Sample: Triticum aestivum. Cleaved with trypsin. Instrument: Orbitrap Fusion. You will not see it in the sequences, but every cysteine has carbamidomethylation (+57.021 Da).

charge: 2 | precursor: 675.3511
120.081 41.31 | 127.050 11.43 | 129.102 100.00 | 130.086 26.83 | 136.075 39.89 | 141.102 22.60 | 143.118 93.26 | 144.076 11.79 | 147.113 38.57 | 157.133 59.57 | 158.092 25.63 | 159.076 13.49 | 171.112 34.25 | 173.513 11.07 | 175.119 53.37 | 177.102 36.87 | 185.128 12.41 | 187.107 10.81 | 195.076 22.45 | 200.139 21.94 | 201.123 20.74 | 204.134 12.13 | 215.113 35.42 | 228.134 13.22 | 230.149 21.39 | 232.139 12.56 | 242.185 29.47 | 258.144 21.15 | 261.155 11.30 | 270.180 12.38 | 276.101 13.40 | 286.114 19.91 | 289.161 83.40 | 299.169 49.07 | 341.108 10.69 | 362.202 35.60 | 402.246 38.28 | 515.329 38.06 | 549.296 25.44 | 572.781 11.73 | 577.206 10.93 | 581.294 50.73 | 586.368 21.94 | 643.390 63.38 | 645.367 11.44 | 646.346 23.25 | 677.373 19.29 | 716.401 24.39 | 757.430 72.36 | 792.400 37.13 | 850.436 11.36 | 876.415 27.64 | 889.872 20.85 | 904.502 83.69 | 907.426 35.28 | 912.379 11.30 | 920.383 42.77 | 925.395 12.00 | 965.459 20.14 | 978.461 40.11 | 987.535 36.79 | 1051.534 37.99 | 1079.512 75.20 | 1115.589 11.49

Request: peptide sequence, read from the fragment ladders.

Converting the precursor at m/z 675.3511 (2+) to neutral mass gives 1348.688 Da.

y series, C-terminal end first, starting from the mass of water plus a proton (19.018):
y1 175.119: +156.101 = R
y2 232.139: +57.020 = G
y3 289.161: +57.022 = G
y4 402.246: +113.085 = L/I
y5 515.329: +113.083 = L/I
y6 586.368: +71.039 = A
y7 643.390: +57.022 = G
y8 757.430: +114.040 = N
y9 904.502: +147.072 = F
y10 1051.534: +147.032 = M(+15.99)
From the last y ion up to MH+: 298.16 = a gap of unknown composition

b series read N-terminus first; origin at a proton (1.007):
b2 171.112: +170.105 = a gap that could be A + V, or G + L/I
b3 299.169: +128.057 = Q

From these steps alone: <170.105>QM[Oxidation]FNGALLGGR. L stands for leucine or isoleucine, which have the same mass.

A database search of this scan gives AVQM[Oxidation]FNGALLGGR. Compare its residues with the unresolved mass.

The gap of 170.105 is AV, calculated 170.106.
Whole peptide: calculated 1348.692 Da, measured 1348.688.

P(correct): 0.99
Identified fragments: 120.08: imm. F, 143.12: a2, 158.09: y1-NH3, 171.11: b2, 175.12: y1, 215.11: y2-NH3, 228.13: int. LGG, 232.14: y2, 289.16: y3, 299.17: b3, 402.25: y4, 515.33: y5, 586.37: y6, 643.39: y7, 757.43: y8, 904.50: y9, 987.54: y10-CH4SO, 1051.53: y10, 1115.59: y11-CH4SO